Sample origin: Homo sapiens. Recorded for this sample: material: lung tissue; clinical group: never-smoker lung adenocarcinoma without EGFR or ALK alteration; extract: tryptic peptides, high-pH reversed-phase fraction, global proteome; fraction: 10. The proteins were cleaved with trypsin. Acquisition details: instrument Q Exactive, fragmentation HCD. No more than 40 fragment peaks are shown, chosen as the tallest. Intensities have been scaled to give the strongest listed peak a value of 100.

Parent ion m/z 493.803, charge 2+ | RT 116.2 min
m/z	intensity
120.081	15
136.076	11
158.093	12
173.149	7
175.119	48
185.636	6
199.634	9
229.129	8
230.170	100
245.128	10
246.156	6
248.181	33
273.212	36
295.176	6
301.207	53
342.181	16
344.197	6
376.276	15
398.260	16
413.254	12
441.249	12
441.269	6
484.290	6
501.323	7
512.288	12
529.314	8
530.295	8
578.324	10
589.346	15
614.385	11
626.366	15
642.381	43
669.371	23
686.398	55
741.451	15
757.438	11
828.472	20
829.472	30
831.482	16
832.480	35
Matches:
  [TMT6plex]-APPFVAR - 95%
Modifications: a TMT 6/10/11-plex tag on the N-terminus
Calculated mass: 985.5912 Da
Matched intensity: 66%
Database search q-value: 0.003
Identified fragments: 120.081 = imm. F; 158.093 = y1-NH3; 175.119 = y1; 229.129 = y2-NH3; 230.170 = whole tag; 245.128 = int. PF; 246.156 = y2; 273.212 = a1; 295.176 = y5^2; 301.207 = b1; 342.181 = int. PPF; 344.197 = int. PFV; 398.260 = b2; 441.249 = int. PPFV; 512.288 = int. PPFVA; 589.346 = y5; 614.385 = a4; 642.381 = b4; 669.371 = y6-NH3; 686.398 = y6; 741.451 = b5